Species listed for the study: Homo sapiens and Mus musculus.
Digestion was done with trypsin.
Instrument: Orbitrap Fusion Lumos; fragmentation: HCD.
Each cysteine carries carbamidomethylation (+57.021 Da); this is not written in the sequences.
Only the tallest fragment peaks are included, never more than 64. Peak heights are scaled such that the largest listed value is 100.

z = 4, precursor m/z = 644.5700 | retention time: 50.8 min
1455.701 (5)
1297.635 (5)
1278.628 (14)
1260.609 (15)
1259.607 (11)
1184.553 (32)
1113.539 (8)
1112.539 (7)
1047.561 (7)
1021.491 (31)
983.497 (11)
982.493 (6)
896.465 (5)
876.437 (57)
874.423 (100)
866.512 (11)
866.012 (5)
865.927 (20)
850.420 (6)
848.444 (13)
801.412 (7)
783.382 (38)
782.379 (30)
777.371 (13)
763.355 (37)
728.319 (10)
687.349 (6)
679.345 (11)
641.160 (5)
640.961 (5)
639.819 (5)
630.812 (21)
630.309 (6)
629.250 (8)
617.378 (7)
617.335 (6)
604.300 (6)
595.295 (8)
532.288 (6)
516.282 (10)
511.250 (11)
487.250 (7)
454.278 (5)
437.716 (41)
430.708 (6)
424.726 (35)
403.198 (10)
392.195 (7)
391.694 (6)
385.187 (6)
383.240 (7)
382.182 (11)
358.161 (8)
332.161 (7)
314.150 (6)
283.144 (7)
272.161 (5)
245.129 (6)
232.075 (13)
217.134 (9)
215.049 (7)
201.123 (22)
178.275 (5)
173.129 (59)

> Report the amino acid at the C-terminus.
The residue is lysine (K).

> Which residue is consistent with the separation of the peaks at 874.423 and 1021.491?
Gap: 147.068 | Match: phenylalanine (F) | Residue mass: 147.068

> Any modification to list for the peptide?
No, none to report.

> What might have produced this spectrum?
- ACFLRDIPFSAIYFPCYAHVK: 0.99

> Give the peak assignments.
383.240 -> y3; 454.278 -> y4; 617.335 -> y5; 777.371 -> y6; 874.423 -> y7; 437.716 -> y7++; 1021.491 -> y8; 511.250 -> y8++; 1184.553 -> y9; 1297.635 -> y10; 1455.701 -> y12; 850.420 -> y14++; 232.075 -> b2; 763.355 -> b6; 382.182 -> b6++; 876.437 -> b7; 487.250 -> b8++; 604.300 -> b10++; 1278.628 -> b11; 639.819 -> b11++; 595.295 -> b10-H2O++; 1260.609 -> b11-H2O; 630.812 -> b11-H2O++; 687.349 -> b12-H2O++; 848.444 -> a7; 217.134 -> int. PF-CO; 245.129 -> int. PF; 272.161 -> int. SAI; 314.150 -> int. PFS-H2O; 332.161 -> int. PFS; 403.198 -> int. PFSA; 516.282 -> int. PFSAI; 532.288 -> int. FLRD; 629.250 -> int. PCYAH; 679.345 -> int. PFSAIY; 728.319 -> int. PCYAHV

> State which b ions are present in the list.
b2, b6, b7, b8, b10 and b11.

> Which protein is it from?
Electrogenic aspartate/glutamate antiporter SLC25A13, mitochondrial (SLC25A13, Q9UJS0, Homo sapiens), residues 488 to 508 (shared; other genes: 1).